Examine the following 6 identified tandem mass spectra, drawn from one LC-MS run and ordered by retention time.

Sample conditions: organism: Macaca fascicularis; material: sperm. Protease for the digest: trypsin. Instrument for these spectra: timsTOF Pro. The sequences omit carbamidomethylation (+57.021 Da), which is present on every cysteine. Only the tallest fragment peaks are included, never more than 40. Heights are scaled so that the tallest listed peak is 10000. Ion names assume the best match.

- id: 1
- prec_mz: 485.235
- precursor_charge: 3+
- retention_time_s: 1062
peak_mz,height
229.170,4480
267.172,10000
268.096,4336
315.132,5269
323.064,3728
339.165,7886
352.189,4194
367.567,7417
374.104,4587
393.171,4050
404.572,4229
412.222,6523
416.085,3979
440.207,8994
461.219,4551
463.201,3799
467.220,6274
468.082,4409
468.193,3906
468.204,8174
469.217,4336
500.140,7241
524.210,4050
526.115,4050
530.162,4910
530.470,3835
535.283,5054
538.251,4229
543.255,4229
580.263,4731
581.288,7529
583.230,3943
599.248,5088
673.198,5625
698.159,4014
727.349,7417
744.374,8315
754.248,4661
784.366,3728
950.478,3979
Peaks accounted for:
mz,ion
744.37,y6+
339.17,b3+
468.20,b4+
581.29,b5+
727.35,y6-NH3+
Proposed peptide: [-17.0265]-QINELEGQFHQK
Certainty: 90%
Elemental formula: C64H96N18O21
Monoisotopic mass: 1452.6997 Da
Cleavages seen: 4 of 11
Measured neutral mass: 1452.683 Da

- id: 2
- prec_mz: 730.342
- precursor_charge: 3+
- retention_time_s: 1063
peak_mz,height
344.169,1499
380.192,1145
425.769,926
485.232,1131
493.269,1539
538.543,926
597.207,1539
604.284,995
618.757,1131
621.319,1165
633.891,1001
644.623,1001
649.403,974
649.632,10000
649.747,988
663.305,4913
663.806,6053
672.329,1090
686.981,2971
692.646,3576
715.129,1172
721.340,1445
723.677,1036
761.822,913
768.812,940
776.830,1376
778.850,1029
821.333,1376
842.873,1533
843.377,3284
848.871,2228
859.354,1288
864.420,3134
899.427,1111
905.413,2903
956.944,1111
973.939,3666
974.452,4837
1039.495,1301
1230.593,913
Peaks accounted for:
mz,ion
663.31,y10++
848.87,y13++
905.41,y14++
973.94,y15++
649.63,y15+++
692.65,y16+++
380.19,b3+
493.27,b4+
621.32,b5+
864.42,b7+
721.34,b11++
842.87,b13++
899.43,b14++
485.23,IQQD internal
663.81,y10++ 13C
Proposed peptide: IEHIQQDYREEQDLNMK
Certainty: 90%
Elemental formula: C92H145N27O33S
Monoisotopic mass: 2188.0219 Da
Cleavages seen: 9 of 16
Measured neutral mass: 2188.004 Da

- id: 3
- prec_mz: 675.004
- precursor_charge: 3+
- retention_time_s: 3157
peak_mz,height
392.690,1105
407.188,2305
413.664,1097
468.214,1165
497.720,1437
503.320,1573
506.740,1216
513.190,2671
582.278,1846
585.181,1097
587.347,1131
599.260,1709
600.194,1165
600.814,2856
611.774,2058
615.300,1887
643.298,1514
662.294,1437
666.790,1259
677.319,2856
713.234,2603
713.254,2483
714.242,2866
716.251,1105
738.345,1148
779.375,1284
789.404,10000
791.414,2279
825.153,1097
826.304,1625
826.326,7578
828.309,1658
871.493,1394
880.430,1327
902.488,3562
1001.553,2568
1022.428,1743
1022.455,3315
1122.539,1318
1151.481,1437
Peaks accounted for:
mz,ion
503.32,y5+
789.40,y8+
902.49,y9+
1001.55,y10+
585.18,b4+
713.25,b5+
826.33,b6+
413.66,b6++
1022.46,b8+
791.41,y15-NH3++
666.79,b11-NH3++
Proposed peptide: [+42.0106]-MNHCQLPVVIDNGSGVIK
Certainty: 90%
Elemental formula: C86H143N25O27S2
Monoisotopic mass: 2022.0027 Da
Cleavages seen: 7 of 17
Measured neutral mass: 2021.990 Da

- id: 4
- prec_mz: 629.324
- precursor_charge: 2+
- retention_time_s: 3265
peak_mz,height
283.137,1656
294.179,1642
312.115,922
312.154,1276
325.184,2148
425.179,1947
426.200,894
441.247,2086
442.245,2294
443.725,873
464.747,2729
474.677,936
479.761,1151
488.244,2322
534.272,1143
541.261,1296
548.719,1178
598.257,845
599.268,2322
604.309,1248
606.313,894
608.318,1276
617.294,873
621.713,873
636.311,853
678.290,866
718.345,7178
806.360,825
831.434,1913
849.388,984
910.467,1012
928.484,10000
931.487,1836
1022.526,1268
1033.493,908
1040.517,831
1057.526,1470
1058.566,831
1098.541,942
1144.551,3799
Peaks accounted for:
mz,ion
294.18,y2+
441.25,y3+
604.31,y4+
718.35,y5+
831.43,y6+
928.48,y7+
464.75,y7++
1057.53,y8+
1144.55,y9+
312.15,b3-H2O+
325.18,PIN internal
425.18,NYF internal
488.24,PINY internal
Proposed peptide: ISEPINYFFK
Certainty: 99%
Elemental formula: C62H88N12O16
Monoisotopic mass: 1256.6441 Da
Cleavages seen: 8 of 9
Measured neutral mass: 1256.633 Da

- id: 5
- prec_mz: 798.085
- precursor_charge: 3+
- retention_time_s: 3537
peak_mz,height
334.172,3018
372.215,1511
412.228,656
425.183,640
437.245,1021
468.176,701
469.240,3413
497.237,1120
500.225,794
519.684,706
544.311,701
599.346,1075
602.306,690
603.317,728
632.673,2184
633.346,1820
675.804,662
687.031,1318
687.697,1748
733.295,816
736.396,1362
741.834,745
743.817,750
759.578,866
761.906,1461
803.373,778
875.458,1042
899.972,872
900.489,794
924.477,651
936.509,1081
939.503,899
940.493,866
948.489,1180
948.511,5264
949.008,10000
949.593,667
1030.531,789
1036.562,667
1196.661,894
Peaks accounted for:
mz,ion
372.22,y3+
599.35,y6+
736.40,y7+
936.51,y9+
761.91,y15++
899.97,y17++
948.51,y18++
334.17,b3+
497.24,b4+
939.50,y18-H2O++
469.24,a4+
437.25,VTVH internal
949.01,y18++ 13C
Proposed peptide: LGYYPYIDLTTGVTVHGGIPQK
Certainty: 90%
Elemental formula: C112H170N26O32
Monoisotopic mass: 2391.2474 Da
Cleavages seen: 8 of 21
Measured neutral mass: 2391.233 Da

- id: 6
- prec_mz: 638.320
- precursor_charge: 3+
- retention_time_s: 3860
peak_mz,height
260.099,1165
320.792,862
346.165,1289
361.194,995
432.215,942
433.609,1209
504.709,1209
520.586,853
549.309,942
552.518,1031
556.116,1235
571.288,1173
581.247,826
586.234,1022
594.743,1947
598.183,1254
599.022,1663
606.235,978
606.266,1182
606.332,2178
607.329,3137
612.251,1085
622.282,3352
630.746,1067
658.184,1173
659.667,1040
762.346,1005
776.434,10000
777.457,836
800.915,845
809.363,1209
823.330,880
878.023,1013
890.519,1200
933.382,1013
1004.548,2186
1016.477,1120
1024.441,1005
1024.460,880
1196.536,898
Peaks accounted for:
mz,ion
549.31,y4+
606.33,y5+
776.43,y7+
1004.55,y9+
622.28,b5+
1024.44,b8+
361.19,b3-H2O+
Proposed peptide: HLQENWTDIGLGIFNR
Certainty: 90%
Elemental formula: C86H129N25O25
Monoisotopic mass: 1911.9591 Da
Cleavages seen: 6 of 15
Measured neutral mass: 1911.938 Da